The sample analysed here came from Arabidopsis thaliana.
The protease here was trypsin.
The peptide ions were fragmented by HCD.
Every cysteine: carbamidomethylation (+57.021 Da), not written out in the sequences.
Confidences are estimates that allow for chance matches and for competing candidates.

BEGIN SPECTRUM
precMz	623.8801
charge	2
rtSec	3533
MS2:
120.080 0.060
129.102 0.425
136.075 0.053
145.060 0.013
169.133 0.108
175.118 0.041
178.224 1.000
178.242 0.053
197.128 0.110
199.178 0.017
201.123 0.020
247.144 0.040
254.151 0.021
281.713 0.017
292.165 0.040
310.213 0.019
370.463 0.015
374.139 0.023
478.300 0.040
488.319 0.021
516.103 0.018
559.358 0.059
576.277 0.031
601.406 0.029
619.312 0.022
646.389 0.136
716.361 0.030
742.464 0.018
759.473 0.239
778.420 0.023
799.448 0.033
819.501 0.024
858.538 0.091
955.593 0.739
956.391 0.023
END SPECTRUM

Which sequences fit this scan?
YKPVISGIITR
Match confidence: 0.99

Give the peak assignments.
136.075 Y immonium, 175.118 y(1), 292.165 b(2), 310.213 int PVI, 478.300 y(9) 2+, 559.358 y(5), 646.389 y(6), 759.473 y(7), 858.538 y(8), 955.593 y(9)

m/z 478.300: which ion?
mz=478.300; ion=y(9) 2+; description=the last 9 residues (PVISGIITR), charge 2+

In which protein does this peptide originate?
Uncharacterized protein (At1g02813, F4HXM8), residues 74 to 84; the same sequence is also encoded elsewhere (other genes: 1).

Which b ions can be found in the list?
b2.

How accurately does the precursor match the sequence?
Calc. m/z 623.8795, error +0.9 ppm.